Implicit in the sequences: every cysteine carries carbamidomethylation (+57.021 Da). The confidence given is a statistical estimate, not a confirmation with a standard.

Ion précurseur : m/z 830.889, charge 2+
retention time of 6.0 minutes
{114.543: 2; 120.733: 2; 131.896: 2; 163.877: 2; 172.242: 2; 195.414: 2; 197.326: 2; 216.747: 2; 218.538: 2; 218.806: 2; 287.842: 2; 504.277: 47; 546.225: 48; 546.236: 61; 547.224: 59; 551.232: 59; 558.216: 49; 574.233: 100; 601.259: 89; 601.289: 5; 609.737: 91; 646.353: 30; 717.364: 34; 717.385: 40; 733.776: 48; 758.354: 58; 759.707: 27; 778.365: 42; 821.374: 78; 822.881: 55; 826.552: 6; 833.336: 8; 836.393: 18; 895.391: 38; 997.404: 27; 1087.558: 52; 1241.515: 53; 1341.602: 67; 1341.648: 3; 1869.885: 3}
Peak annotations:
m/z 504.28: y_5
m/z 646.35: y_7 +AA
m/z 717.39: y_8 +A
m/z 1087.56: y_11 +PCL
m/z 574.23: b_5
ID: YDGTHPCLAAATQAGK
How sure: probable, 90%
Matched intensity: 20%
Source protein: BBSome complex member BBS2 (Bbs2, Q9CWF6)
Position in protein: 24-39
Stretches of unproven order: Y1-H5, P6-L8, T12-K16

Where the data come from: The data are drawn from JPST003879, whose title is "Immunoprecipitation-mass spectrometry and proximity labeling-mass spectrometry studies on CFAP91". The sample was taken from Mus musculus. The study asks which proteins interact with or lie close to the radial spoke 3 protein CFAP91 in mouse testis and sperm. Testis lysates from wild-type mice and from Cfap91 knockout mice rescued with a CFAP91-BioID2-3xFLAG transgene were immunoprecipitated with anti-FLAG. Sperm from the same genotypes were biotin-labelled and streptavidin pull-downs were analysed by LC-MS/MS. Recorded for this sample: method: nanoLC-MS/MS, timsTOF Pro. Proteolytic enzyme: trypsin.